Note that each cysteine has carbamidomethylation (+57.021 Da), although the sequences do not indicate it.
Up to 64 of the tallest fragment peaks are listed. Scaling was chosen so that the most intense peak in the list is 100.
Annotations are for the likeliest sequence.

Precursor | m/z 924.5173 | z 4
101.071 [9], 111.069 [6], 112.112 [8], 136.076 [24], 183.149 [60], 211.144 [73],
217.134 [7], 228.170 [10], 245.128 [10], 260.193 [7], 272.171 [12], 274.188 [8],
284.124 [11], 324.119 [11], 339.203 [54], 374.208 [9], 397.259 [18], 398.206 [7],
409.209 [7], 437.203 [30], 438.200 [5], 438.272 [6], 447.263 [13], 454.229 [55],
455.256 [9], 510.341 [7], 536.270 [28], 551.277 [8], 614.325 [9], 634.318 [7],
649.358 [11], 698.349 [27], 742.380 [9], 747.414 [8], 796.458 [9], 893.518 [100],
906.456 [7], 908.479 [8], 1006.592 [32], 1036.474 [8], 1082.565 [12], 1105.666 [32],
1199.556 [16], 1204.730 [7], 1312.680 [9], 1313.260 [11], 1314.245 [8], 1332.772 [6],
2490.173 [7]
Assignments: 260.19 y2, 397.26 y3, 510.34 y4, 796.46 y7, 893.52 y8, 447.26 y8(2+), 1006.59 y9, 1105.67 y10, 1204.73 y11, 211.14 b2, 339.20 b3, 454.23 b4, 551.28 b5, 698.35 b6, 908.48 b8, 437.20 b4-NH3, 112.11 a1, 183.15 a2, 217.13 internal PF-CO, 245.13 internal PF, 284.12 internal PGE, 374.21 internal PLY, 438.27 internal PLQV, 101.07 imm(Q), 136.08 imm(Y)
Proposed peptides:
1) [+26.0157]-LAQDPFPLYPGEVLEKDITPLQVVLPNTALHLK: toss-up, 40%
Observed mass: 3694.040 Da

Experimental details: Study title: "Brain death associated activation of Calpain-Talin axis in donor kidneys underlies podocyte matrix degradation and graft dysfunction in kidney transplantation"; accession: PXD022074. Biological source: Homo sapiens. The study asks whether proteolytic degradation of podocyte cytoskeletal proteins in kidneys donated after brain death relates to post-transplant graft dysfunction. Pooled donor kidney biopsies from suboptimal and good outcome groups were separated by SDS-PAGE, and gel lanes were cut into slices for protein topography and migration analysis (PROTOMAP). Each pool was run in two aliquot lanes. The sample: run type: fraction series; material: kidney cortex biopsy, pooled; fraction: gel slice 07. The enzyme used for digestion was trypsin. Instrument | Q Exactive HF.